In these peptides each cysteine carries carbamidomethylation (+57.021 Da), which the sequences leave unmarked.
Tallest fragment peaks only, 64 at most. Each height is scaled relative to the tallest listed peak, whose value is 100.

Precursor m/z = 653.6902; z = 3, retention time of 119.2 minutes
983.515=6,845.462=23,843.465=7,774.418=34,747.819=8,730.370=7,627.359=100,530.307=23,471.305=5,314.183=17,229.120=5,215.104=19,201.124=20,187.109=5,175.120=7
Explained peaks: 627.359: y6, 845.462: y8, 530.307: y5, 201.124: int IS, 215.104: b2, 314.183: y6²⁺, 730.370: b7, 175.120: y1, 983.515: b10-H2O, 187.109: a2, 229.120: int DI
Proposed peptide: VDISSLDLGTIAFPGANLR - 90%
Chemical formula: C87H143N23O28
Mass error: +0.8 ppm
Backbone bonds with an ion: 6 of 18
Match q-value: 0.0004
Protein: Uncharacterized protein (THAPSDRAFT_8031, B8C875)
Residues: 101-119
Precursor neutral mass: 1958.049 Da

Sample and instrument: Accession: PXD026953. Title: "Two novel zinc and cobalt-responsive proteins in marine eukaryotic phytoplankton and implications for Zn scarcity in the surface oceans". The sample: organism: Thalassiosira pseudonana; strain: CCMP1335; material: whole cells; treatment: cobalt added (no zinc); time: log phase; medium: EDTA-buffered trace metal seawater medium. Digestion was done with trypsin. Instrument used: Q Exactive.